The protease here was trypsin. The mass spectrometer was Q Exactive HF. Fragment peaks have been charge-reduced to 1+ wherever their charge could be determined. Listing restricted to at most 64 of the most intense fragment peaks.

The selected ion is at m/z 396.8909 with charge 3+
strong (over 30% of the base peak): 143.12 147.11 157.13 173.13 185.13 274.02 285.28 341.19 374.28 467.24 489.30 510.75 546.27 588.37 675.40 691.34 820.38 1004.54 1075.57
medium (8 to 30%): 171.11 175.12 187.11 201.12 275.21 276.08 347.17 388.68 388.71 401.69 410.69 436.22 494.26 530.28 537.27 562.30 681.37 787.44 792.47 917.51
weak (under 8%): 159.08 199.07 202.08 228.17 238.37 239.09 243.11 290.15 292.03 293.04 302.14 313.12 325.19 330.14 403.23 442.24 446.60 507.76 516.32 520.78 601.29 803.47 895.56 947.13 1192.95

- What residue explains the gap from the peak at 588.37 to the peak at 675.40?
  For a gap of 87.03, the match is serine (S), with residue mass 87.03.

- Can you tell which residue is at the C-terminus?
  Lysine, K.

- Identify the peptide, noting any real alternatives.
  IASNQSVDVKK
Chance of being right: 99%

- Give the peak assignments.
  y1 +K at 147.11, y2 +K at 275.21, y3 +V at 374.28, y4 +D at 489.30, y5 +V at 588.37, y6 +S at 675.40, y7 +Q at 803.47, y8 +N at 917.51, y9 +S at 1004.54, y10 +A at 1075.57, b2 +IA at 185.13, b6 at 601.29, y9-17^2 at 494.26, a2 at 157.13, int SVD at 302.14, int SNQ at 330.14

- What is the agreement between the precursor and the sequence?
  By calculation the m/z is 396.8909, which means an error of -0.1 ppm.

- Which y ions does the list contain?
  y1, y2, y3, y4, y5, y6, y7, y8, y9 and y10.